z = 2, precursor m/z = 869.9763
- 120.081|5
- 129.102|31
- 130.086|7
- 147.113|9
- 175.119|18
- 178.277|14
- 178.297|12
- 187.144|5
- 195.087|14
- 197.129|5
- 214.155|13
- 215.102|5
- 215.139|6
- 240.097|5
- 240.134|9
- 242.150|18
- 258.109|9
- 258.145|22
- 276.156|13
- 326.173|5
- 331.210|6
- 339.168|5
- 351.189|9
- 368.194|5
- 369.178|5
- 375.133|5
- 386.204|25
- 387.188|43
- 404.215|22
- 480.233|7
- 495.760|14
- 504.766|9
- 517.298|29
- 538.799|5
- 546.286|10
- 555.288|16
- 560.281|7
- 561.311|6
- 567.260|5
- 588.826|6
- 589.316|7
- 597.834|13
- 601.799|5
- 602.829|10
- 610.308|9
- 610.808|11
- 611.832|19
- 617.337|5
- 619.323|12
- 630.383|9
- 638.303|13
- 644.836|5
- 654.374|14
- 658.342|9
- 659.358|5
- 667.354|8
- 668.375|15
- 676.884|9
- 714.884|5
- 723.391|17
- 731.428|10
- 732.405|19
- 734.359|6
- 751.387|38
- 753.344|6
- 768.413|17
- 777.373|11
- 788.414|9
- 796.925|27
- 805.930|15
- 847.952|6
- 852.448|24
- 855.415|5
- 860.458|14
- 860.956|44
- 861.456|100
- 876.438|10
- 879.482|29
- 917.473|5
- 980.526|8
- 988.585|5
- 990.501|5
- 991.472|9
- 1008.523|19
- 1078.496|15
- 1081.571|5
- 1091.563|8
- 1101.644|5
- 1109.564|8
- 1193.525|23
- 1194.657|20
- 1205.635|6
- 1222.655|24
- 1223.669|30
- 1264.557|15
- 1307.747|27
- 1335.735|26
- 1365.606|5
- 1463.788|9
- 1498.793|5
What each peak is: y1 at 147.113; y2 at 276.156; y3 at 404.215; y4 at 517.298; y5 at 630.383; y6 at 731.428; y9 at 1101.644; b2 at 195.087; b3 at 351.189; b4 at 480.233; b5 at 567.260; b6 at 638.303; b7 at 751.387; b8 at 879.482; b9 at 1008.523; b9^2 at 504.766; b10 at 1109.564; b10^2 at 555.288; b11 at 1222.655; b11^2 at 611.832; b12 at 1335.735; b12^2 at 668.375; b13 at 1463.788; b13^2 at 732.405; b14^2 at 796.925; y1-H2O at 129.102; y1-NH3 at 130.086; y2-H2O at 258.145; y3-H2O at 386.204; y3-NH3 at 387.188; b7-NH3 at 734.359; b9-H2O at 990.501; b9-H2O^2 at 495.760; b10-H2O at 1091.563; b10-H2O^2 at 546.286; b11-NH3 at 1205.635; b11-H2O^2 at 602.829; b13-H2O^2 at 723.391; b14-NH3^2 at 788.414; a6 at 610.308; a9 at 980.526; a10 at 1081.571; a11 at 1194.657; a12 at 1307.747; precursor-NH3^2 at 861.456; int(TL-CO) at 187.144; int(TL-H2O) at 197.129; int(LQ-CO) at 214.155; int(TL) at 215.139; int(QE-H2O) at 240.097; int(LQ) at 242.150; int(QE) at 258.109
Best hit: GHRESALKETLLQEK (confidence 0.99)
Modified residues: none
Error: +0.4 ppm
Share of listed intensity explained: 63%
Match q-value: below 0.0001
Measured neutral mass: 1737.938 Da
Order taken from the database: G1-H2

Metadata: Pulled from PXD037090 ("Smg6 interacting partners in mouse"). Origin (species): Mus musculus. Sample details: material: chromatoid body from testis; genotype: control (Smg6 floxed, Ngn3-Cre negative); extract: DDX4 immunoprecipitation (chromatoid body isolation). Proteins were subjected to digestion with trypsin. Which instrument and fragmentation? LTQ Orbitrap Elite and HCD.